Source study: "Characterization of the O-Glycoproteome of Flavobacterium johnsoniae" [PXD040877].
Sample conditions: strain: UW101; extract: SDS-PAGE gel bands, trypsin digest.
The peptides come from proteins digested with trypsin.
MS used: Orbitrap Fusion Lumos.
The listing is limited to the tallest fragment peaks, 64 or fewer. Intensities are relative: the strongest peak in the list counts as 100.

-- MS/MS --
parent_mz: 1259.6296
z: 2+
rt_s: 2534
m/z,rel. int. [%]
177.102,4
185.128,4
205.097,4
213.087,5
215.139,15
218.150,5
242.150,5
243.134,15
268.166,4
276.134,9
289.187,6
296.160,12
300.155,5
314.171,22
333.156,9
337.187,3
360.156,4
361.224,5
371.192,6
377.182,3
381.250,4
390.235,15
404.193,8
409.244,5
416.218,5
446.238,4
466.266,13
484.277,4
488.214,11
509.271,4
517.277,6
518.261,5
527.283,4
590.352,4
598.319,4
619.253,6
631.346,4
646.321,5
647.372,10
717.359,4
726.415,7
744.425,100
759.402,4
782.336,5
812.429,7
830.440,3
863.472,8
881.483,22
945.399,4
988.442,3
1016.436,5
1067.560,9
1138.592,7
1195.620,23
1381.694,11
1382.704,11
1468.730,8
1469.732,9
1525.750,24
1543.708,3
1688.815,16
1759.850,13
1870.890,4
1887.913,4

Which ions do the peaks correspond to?
y2+ (218.150); y3+ (289.187); y4+ (390.235); y6+ (590.352); y7+ (647.372); y8+ (744.425); y9+ (881.483); y10+ (1067.560); y11+ (1138.592); y12+ (1195.620); y12++ (598.319); y13+ (1381.694); y14+ (1468.730); y15+ (1525.750); y16+ (1688.815); y17+ (1759.850); y18+ (1887.913); b2+ (243.134); b3+ (314.171); b5+ (484.277); b6+ (631.346); b7+ (759.402); b8+ (830.440); y8-H2O+ (726.415); y9-H2O+ (863.472); y18-NH3+ (1870.890); b3-H2O+ (296.160); b4-H2O+ (409.244); b5-H2O+ (466.266); b8-H2O+ (812.429); a2+ (215.139); int GF-CO (177.102); int IA (185.128); int GF (205.097); int ALG (242.150); int FQ (276.134); int GFQ (333.156); int GFQA (404.193); int LGFQ (446.238); int PGSITA (527.283); y13+ iso1 (1382.704); y14+ iso1 (1469.732)

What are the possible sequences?
EIALGFQAYGSWGAWHPGSITAAK
Confidence: confident